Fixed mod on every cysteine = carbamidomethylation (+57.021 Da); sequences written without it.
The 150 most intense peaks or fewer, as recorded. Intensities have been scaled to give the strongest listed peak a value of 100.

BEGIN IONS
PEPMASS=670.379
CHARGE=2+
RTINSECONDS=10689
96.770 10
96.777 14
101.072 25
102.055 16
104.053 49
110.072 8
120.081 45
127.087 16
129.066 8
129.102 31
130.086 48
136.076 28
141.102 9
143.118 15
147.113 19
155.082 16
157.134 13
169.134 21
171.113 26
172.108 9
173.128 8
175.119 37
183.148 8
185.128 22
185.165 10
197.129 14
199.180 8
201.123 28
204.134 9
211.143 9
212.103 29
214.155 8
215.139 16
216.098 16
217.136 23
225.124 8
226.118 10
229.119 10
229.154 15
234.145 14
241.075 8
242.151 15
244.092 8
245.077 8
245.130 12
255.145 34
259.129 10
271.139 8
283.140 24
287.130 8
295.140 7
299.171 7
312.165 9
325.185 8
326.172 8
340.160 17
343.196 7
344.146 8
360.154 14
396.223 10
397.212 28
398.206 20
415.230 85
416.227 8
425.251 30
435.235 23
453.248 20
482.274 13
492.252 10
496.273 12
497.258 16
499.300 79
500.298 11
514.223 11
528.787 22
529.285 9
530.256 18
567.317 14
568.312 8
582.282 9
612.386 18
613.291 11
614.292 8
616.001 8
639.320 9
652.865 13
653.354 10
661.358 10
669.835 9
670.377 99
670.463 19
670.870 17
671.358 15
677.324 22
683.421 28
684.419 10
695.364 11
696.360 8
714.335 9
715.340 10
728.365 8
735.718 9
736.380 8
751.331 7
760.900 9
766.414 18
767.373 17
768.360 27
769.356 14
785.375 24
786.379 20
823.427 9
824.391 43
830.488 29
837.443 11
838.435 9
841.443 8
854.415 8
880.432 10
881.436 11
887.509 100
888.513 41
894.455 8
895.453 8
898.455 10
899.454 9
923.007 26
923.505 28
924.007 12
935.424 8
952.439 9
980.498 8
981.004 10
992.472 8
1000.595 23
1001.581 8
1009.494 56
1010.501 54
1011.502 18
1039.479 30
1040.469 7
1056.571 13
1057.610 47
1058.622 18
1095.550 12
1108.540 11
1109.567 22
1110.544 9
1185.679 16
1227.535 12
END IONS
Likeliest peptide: GPGAGLGFAIPINR [99%]
Mods: none; Calculated monoisotopic mass: 1338.7408 Da; Matched intensity: 33%; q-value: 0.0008; Neutral mass: 1338.743 Da; Order not fixed by the main ion series: G1-P2, P11-N13
Labelled peaks: 175.119 y1+, 499.300 y4+, 612.386 y5+, 683.421 y6+, 830.488 y7+, 887.509 y8+, 1000.595 y9+, 1057.610 y10+, 1185.679 y12+, 155.082 b2+, 212.103 b3+, 283.140 b4+, 340.160 b5+, 453.248 b6+, 728.365 b9+, 482.274 y4-NH3+, 435.235 b6-H2O+, 492.252 b7-H2O+, 639.320 b8-H2O+, 127.087 a2+, 255.145 a4+, 312.165 a5+, 425.251 a6+, 670.377 p++, 226.118 internal-PGA, 242.151 internal-AGL, 299.171 internal-GAGL, 325.185 internal-PIN, 396.223 internal-PGAGL, 120.081 imm. F, 684.419 y6+ isotope, 888.513 y8+ isotope, 1058.622 y10+ isotope

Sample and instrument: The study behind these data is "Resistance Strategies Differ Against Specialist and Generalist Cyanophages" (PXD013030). Cleavage enzyme: trypsin. MS/MS on Q Exactive, fragmentation by HCD.